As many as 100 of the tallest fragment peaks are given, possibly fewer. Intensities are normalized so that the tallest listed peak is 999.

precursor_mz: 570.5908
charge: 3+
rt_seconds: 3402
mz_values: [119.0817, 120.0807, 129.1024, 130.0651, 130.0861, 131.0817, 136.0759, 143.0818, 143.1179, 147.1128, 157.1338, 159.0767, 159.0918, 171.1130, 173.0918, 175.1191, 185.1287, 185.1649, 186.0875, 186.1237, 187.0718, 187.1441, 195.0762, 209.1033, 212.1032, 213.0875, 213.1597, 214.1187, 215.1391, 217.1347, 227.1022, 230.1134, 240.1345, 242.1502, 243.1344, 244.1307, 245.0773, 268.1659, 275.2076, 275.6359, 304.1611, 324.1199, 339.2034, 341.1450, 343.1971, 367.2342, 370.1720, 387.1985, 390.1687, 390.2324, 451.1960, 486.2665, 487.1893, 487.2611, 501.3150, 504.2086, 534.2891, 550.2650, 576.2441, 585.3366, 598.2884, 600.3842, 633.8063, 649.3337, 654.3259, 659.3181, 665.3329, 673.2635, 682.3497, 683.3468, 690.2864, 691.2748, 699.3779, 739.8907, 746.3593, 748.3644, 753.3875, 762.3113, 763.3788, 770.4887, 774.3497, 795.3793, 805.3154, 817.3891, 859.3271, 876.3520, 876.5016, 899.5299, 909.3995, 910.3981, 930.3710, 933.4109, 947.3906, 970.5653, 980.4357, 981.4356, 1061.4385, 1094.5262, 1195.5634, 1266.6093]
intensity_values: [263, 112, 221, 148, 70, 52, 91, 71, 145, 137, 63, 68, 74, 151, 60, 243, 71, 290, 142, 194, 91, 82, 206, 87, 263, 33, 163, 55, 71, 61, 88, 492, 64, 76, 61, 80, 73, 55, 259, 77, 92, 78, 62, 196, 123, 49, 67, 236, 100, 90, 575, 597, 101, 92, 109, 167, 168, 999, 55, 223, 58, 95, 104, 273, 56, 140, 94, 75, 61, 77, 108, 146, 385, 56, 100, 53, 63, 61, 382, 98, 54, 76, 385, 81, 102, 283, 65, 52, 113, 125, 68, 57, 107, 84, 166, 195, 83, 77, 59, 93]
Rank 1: NPEYWDAANVVM[+15.9949]ER
Est. probability: 99%
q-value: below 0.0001 | Observed mass: 1708.751 Da
Peak annotations: 550.2650 is y4 | 486.2665 is y4-CH4SO | 451.1960 is y3 | 805.3154 is b6 | 699.3779 is y6-CH4SO | 763.3788 is y6 | 876.3520 is b7 | 649.3337 is y5 | 212.1032 is b2 | 175.1191 is y1 | 387.1985 is y3-CH4SO | 585.3366 is y5-CH4SO | 195.0762 is b2-NH3 | 341.1450 is b3 | 504.2086 is b4 | 691.2748 is PEYWD internal | 690.2864 is b5 | 947.3906 is b8 | 859.3271 is b7-NH3 | 390.1687 is PEY internal | 304.1611 is y2 | 136.0759 is imm Y | 1061.4385 is b9 | 817.3891 is y7-NH3 | 324.1199 is b3-NH3 | 275.6359 is y4 2+ | 673.2635 is b5-NH3 | 159.0918 is imm W | 930.3710 is b8-NH3 | 762.3113 is PEYWDA internal | 576.2441 is PEYW internal

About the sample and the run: Taxon: Paracoccus denitrificans SD1. enzyme=trypsin. The spectra come from Orbitrap Exploris 480, and fragmentation was by HCD.